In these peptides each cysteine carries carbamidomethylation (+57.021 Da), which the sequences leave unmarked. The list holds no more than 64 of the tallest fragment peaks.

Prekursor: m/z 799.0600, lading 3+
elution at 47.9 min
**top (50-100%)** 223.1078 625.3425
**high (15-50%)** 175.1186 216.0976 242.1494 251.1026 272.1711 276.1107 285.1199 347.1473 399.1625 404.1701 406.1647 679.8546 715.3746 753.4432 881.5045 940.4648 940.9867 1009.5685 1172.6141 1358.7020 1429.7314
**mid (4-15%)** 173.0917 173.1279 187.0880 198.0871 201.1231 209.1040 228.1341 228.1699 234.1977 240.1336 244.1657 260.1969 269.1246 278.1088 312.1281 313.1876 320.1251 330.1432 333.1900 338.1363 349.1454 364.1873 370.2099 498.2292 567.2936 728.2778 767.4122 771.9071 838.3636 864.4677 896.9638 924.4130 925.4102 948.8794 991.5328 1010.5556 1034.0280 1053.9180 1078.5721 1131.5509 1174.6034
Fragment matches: 175.12 y1, 198.09 internal SQ-H2O, 216.10 internal SQ, 223.11 internal SY-CO, 251.10 internal SY, 272.17 y2, 312.13 b3-H2O, 320.13 internal SSY-H2O, 330.14 b3, 338.14 internal SSY, 364.19 internal SYL, 399.16 b4-H2O, 498.23 b5-H2O, 625.34 y6, 679.85 y11²⁺, 715.37 y12²⁺, 753.44 y7, 771.91 y13²⁺, 864.47 y8-NH3, 881.50 y8, 896.96 y15²⁺, 940.46 y16²⁺, 1009.57 y9, 1172.61 y10, 1358.70 y11, 1429.73 y12
ID: [Carbamyl]-ASQSVSSYLAWYQQKPGQAPR
Reliability: 0.90
Chemical formula: C106H159N31O33 | Cleavages seen: 13 of 20 | Observed mass: 2394.158 Da

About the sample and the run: Species of origin: Homo sapiens. Conditions of this sample: material: lung tissue; clinical group: adjacent non-tumor lung; method: label-free LC-MS/MS, Q Exactive, basic reversed-phase fractionation; fraction: bRPLC fraction 12. For digestion, trypsin was used. The data were collected using HCD fragmentation.